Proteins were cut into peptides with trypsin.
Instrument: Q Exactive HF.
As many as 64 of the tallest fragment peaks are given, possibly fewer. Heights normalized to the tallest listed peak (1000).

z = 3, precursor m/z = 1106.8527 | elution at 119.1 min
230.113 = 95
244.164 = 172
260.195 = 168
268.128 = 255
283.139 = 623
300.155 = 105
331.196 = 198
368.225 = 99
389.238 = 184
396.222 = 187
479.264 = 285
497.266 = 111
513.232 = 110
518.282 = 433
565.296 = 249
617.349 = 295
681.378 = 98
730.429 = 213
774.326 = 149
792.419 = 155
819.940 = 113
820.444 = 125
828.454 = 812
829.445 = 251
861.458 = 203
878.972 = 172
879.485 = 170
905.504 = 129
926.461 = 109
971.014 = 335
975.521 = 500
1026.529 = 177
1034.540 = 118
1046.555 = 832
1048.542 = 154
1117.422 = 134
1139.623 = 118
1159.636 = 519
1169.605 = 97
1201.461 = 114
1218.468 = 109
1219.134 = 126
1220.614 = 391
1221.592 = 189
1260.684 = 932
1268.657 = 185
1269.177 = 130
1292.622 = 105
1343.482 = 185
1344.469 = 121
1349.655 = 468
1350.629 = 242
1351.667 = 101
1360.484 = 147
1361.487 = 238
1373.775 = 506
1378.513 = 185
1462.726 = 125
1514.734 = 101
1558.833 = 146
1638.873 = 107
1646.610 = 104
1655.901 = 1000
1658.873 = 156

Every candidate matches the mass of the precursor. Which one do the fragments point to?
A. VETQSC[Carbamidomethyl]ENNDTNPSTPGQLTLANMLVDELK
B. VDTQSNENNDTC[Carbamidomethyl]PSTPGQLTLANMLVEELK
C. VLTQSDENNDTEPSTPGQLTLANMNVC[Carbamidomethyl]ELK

Option B, VDTQSNENNDTC[Carbamidomethyl]PSTPGQLTLANMLVEELK. How many b and y ions match? 2 for A, 20 for B and 3 for C.

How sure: 99%
Ion assignments:
260.195 y2
389.238 y3
518.282 y4
617.349 y5
730.429 y6
861.458 y7
975.521 y8
1046.555 y9
1159.636 y10
1260.684 y11
1373.775 y12
1558.833 y14
1655.901 y15
828.454 y15²⁺
878.972 y16²⁺
971.014 y18²⁺
774.326 b7
1117.422 b10
1218.468 b11
1378.513 b12
479.264 y8-H2O²⁺
1638.873 y15-NH3
819.940 y15-NH3²⁺
513.232 b5-H2O
1201.461 b11-NH3
1360.484 b12-H2O
1361.487 b12-NH3
1646.610 b15-NH3
230.113 int(TQ)
283.139 int(PGQ)
396.222 int(PGQL)
820.444 y15-NH3²⁺+i